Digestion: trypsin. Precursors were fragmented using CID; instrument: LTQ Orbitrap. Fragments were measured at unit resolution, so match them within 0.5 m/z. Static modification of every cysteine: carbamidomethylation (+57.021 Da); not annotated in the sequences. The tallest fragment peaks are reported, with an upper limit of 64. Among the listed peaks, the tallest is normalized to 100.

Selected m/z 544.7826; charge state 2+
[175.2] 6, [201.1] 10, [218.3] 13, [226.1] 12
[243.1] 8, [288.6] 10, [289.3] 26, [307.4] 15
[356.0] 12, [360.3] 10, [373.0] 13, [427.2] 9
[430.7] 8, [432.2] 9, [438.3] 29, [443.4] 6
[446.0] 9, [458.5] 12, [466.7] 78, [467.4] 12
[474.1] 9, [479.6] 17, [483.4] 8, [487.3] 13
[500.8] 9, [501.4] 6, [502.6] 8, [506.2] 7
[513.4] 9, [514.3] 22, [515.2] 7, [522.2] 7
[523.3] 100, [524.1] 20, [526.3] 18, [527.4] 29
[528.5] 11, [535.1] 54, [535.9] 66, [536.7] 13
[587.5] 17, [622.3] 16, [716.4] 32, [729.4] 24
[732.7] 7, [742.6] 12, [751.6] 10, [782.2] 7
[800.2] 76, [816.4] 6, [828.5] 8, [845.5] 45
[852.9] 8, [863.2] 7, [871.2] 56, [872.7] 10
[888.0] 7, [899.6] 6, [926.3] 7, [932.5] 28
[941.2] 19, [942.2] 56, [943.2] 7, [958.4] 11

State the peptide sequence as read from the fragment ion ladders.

The precursor, m/z 544.7826 with charge state 2+, has neutral mass 1087.551 Da.

y series | from C-terminus | start H2O + H+ (19.018):
y2 218.3: +199.3 = a gap consistent with A + K/Q
y3 289.3: +71.0 = A
y4 360.3: +71.0 = A
y6 587.5: +227.2 = a gap consistent with A + R, or K/Q + V, or L/I + N
y7 716.4: +128.9 = E
y8 845.5: +129.1 = E
y9 958.4: +112.9 = L/I
Whole peptide (MH+) minus the last y ion: 130.2 = an unassigned stretch

The b ladder begins at 1.007 (a proton) and is read from the N-terminus:
b(n) 373.0: +372.0 = a mass that would fit W + W
b(n) 729.4: +356.4 = an unassigned stretch
b(n) 800.2: +70.8 = A
How far from the last b ion to MH+ minus water? 270.3 = a gap consistent with N + R

What the steps support is [130.2]LEE[227.2]AA[199.3]; they leave the rest open. Mass does not tell L from I, so L stands for either.

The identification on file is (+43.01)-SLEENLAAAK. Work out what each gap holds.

(+43.01)-S accounts for the 130.2 gap (calc. 130.038).
NL accounts for the 227.2 gap (calc. 227.127).
AK accounts for the 199.3 gap (calc. 199.132).
Calculated mass 1087.551 Da; observed 1087.551 Da.

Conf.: very likely, 85%
Fragment ions:
y2-NH3	201.1
y2	218.3
b2-H2O	226.1
y3	289.3
y4	360.3
b3	373.0
prec-H2O^2+	535.9
y6	587.5
y7	716.4
b6	729.4
b7-H2O	782.2
b7	800.2
y8-NH3	828.5
y8	845.5
y9	958.4